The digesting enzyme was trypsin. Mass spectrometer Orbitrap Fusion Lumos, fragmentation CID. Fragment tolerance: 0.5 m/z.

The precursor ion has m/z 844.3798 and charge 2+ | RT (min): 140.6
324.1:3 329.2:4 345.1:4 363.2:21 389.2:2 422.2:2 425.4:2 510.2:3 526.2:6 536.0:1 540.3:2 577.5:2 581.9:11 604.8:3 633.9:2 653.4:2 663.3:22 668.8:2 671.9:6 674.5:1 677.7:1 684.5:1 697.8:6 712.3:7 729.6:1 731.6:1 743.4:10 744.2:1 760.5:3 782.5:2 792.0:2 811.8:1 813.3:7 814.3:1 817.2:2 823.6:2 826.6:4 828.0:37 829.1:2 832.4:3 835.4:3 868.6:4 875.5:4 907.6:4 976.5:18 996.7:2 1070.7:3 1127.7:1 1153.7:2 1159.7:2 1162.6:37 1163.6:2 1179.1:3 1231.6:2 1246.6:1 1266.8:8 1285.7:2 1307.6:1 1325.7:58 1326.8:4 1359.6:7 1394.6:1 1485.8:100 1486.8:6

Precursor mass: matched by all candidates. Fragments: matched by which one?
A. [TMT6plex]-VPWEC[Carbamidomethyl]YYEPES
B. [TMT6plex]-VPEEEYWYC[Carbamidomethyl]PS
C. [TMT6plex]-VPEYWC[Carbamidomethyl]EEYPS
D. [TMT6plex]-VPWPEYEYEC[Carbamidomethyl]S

B fits best. Matches among the b and y ions: 2 for A, 12 for B, 3 for C and 2 for D.

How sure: 99%
Explained peaks: 1485.8 is b9, 1325.7 is b8, 1162.6 is b7, 363.2 is y3, 976.5 is b6, 1359.6 is y10, 712.3 is y5, 1486.8 is b9 M+1, 526.2 is y4, 345.1 is y3-H2O, 875.5 is y6, 329.2 is b1, 1326.8 is b8 M+1, 835.4 is parent-H2O(2+), 1163.6 is b7 M+1